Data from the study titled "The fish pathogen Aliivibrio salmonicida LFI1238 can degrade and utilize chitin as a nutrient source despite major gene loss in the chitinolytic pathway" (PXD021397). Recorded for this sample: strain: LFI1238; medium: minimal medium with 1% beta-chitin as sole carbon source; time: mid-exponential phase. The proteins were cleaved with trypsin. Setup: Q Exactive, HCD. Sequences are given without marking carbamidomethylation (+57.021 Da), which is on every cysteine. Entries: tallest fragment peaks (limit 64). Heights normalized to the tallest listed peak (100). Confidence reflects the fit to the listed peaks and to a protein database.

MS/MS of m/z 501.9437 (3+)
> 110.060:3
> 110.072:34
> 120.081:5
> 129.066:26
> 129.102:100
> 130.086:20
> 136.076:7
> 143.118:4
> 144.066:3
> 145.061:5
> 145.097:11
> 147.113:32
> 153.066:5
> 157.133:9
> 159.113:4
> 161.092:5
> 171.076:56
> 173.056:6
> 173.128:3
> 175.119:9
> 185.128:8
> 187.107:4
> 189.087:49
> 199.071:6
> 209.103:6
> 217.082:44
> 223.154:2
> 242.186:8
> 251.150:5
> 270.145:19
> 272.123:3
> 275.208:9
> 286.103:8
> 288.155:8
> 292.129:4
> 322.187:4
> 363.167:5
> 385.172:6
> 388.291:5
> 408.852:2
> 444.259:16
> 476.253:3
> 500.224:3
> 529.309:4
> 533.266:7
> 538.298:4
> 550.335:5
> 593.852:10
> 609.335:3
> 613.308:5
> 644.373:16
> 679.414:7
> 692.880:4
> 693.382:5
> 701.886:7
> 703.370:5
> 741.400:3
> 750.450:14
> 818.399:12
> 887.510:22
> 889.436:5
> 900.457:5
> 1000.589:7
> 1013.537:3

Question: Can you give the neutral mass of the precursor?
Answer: It is 1502.809 Da, since (m/z − 1.00728) × 3 gives that value.

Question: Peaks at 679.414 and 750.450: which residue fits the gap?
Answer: Observed difference: 71.036. Matching residue: alanine (A). Residue mass: 71.037.

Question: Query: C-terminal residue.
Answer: It is lysine (K).

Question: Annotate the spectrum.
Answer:
- y1 +K, 147.113
- y2 +K, 275.208
- y3 +L, 388.291
- y5 +YQ, 679.414
- y6 +A, 750.450
- y7 +H, 887.510
- y7 2+, 444.259
- y8 +I, 1000.589
- y9 2+ +V, 550.335
- y10 2+ +S, 593.852
- y11 2+ +T, 644.373
- y12 2+ +D, 701.886
- b2 +TD, 217.082
- y1-H2O, 129.102
- y1-NH3, 130.086
- y12-H2O 2+, 692.880
- b2-H2O, 199.071
- a2, 189.087
- internal SV-CO, 159.113
- internal SV, 187.107
- internal HA, 209.103
- internal IH-CO, 223.154
- internal LK, 242.186
- internal IH, 251.150
- internal TSV-H2O, 270.145
- internal TSV, 288.155
- internal YQ, 292.129
- internal IHA, 322.187
- internal AYQ, 363.167
- internal AYQL, 476.253
- internal HAYQ, 500.224
- imm(H), 110.072
- imm(Y), 136.076
- y12-H2O 2+ 13C, 693.382

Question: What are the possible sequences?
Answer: TDTSVIHAYQLKK
Confidence: 0.99

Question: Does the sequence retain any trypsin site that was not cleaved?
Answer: 1, located after K12.